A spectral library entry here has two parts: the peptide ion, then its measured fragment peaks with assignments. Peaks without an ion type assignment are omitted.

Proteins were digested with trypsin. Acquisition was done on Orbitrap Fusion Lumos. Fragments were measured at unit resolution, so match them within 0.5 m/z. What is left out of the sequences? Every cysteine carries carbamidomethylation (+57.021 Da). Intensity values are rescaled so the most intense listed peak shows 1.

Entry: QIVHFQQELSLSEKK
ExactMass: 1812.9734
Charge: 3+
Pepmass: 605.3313
mz_array: [110.13, 120.06, 129.10, 147.07, 214.12, 242.18, 246.11, 258.21, 275.31, 346.09, 491.31, 492.18, 496.92, 587.31, 691.30, 692.32, 736.37, 753.36, 804.48]
intensity_array: [0.09, 0.50, 0.31, 0.36, 0.09, 0.12, 0.05, 0.05, 0.09, 1.00, 0.22, 0.07, 0.09, 0.16, 0.36, 0.06, 0.14, 0.07, 0.09]
ann: ["imm H", "imm F", "y1-H2O+", "y1+", "a2+", "b2+", "y4++", "y2-NH3+", "y2+", "y6++", "y4+", "y4+ M+1", "b8-H2O++", "y5-NH3+", "y6+", "y6+ M+1", "b6-NH3+", "b6+", "y7+"]
Confidence: 99%